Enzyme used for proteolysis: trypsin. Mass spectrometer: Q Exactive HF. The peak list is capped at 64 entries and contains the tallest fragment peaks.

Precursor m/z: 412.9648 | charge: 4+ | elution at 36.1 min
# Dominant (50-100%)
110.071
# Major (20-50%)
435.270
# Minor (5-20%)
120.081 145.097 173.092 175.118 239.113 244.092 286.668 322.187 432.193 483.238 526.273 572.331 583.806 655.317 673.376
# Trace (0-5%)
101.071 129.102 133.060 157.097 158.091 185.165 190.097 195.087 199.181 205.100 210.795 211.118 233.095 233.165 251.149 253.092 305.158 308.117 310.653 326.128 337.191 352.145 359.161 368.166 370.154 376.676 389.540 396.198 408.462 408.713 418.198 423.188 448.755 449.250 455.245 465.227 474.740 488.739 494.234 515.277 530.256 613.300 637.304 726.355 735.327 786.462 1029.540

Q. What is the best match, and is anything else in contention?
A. HTMIHDQITHLFR
Estimated probability: 99%

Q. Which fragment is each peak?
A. 175.118 y_1, 322.187 y_2, 435.270 y_3, 572.331 y_4, 286.668 y_4++, 673.376 y_5, 337.191 y_5++, 786.462 y_6, 1029.540 y_8, 515.277 y_8++, 583.806 y_9++, 389.540 y_9+++, 239.113 b_2, 370.154 b_3, 483.238 b_4, 310.653 b_5++, 735.327 b_6, 368.166 b_6++, 432.193 b_7++, 488.739 b_8++, 158.091 y_1-NH3, 305.158 y_2-NH3, 448.755 y_7-H2O++, 449.250 y_7-NH3++, 352.145 b_3-H2O, 465.227 b_4-H2O, 359.161 b_6-H2O++, 423.188 b_7-H2O++, 530.256 b_9-H2O++, 211.118 a_2, 455.245 a_4, 408.462 parent-H2O++++, 408.713 parent-NH3++++, 205.100 int(TM-CO), 233.095 int(TM), 244.092 int(DQ), 251.149 int(IH), 253.092 int(HD), 494.234 int(IHDQ), 101.071 immonium Q, 110.071 immonium H, 120.081 immonium F

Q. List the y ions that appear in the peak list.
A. y1, y2, y3, y4, y5, y6, y8 and y9.

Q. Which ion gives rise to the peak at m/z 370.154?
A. The signal at m/z 370.154 corresponds to b_3, namely the first 3 residues (HTM), charge 1+.

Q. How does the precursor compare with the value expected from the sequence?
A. Taking 412.9649 as the calculated m/z, the error equals -0.2 ppm.

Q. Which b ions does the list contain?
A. b2, b3, b4, b5, b6, b7 and b8.